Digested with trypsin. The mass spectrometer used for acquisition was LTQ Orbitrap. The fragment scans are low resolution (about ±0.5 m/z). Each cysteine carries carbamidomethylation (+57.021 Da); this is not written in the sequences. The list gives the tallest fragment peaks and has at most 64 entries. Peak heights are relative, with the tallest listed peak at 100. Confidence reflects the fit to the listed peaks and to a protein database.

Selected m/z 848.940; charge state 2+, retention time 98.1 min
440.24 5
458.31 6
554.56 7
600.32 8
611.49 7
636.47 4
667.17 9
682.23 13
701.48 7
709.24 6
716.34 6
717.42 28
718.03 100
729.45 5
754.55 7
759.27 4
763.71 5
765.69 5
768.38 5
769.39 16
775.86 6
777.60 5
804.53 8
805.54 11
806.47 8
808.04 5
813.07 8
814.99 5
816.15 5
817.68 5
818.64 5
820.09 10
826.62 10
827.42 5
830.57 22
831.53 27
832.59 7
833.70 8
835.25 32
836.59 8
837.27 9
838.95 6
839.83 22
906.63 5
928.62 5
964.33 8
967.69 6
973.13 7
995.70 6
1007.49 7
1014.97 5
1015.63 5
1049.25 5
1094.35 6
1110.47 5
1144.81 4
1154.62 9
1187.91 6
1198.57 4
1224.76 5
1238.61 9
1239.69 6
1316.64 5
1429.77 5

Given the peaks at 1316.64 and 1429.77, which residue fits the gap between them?
That is a gap of 113.13, so it matches leucine or isoleucine (L/I) (residue mass 113.08).

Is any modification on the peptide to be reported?
Yes. To report: a heavy SILAC label on K15.

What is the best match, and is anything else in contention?
DFPLNDLLSATELDK(+6)
Assignment confidence: near certain

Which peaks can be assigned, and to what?
718.03 -> y13++, 839.83 -> precursor-H2O++, 769.39 -> y7, 682.23 -> y6, 611.49 -> y5, 995.70 -> y9, 928.62 -> b8, 1316.64 -> b12, 1224.76 -> y11, 1110.47 -> y10, 1429.77 -> b13, 1015.63 -> b9

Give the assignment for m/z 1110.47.
What appears at m/z 1110.47 is y10, namely the last 10 residues (DLLSATELDK), charge 1+.

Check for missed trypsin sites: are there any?
None were missed.

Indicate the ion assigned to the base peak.
The peak at m/z 718.03 is assigned to y13++, which represents the last 13 residues (PLNDLLSATELDK), charge 2+.

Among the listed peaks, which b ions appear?
b8, b9, b12 and b13.